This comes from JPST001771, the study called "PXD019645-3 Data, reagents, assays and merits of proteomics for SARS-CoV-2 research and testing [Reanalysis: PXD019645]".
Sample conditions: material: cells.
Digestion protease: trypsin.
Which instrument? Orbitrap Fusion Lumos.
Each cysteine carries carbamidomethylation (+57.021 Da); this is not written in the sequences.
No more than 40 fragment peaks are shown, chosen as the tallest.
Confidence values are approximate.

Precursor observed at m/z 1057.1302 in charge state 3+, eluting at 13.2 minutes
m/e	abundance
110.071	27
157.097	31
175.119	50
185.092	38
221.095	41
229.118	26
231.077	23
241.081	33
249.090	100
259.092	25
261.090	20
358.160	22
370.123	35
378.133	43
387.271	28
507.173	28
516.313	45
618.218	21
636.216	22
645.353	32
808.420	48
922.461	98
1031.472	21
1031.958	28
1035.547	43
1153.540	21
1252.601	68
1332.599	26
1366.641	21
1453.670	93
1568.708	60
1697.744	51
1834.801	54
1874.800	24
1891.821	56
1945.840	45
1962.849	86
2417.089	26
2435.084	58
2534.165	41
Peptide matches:
1) M(ox)TEEEVEMLVAGHEDSNGCINYEELVR	secure
Molecular formula: C130H205N35O51S3 | Calculated mass: 3168.3686 Da | Backbone bonds with an ion: 22 of 26 | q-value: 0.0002 | Measured neutral mass: 3168.369 Da
Fragment assignments: 249.09 -> b2; 922.46 -> y7; 1453.67 -> y12; 1962.85 -> y17; 1252.60 -> y10; 1568.71 -> y13; 2435.08 -> y21; 1891.82 -> y16; 1834.80 -> y15; 1697.74 -> y14; 175.12 -> y1; 808.42 -> y6; 516.31 -> y4; 1945.84 -> y17-NH3; 1035.55 -> y8; 378.13 -> b3; 221.10 -> a2; 2534.17 -> y22; 185.09 -> b2-CH4SO; 241.08 -> internal EE-H2O; 645.35 -> y5; 387.27 -> y3; 507.17 -> b4; 110.07 -> imm H; 229.12 -> internal EV; 2417.09 -> y21-H2O; 259.09 -> internal EE; 1874.80 -> y16-NH3; 231.08 -> b2-H2O; 636.22 -> b5; 358.16 -> internal EEV; 1366.64 -> y11; 1031.47 -> y18++; 1153.54 -> y20++; 261.09 -> internal EM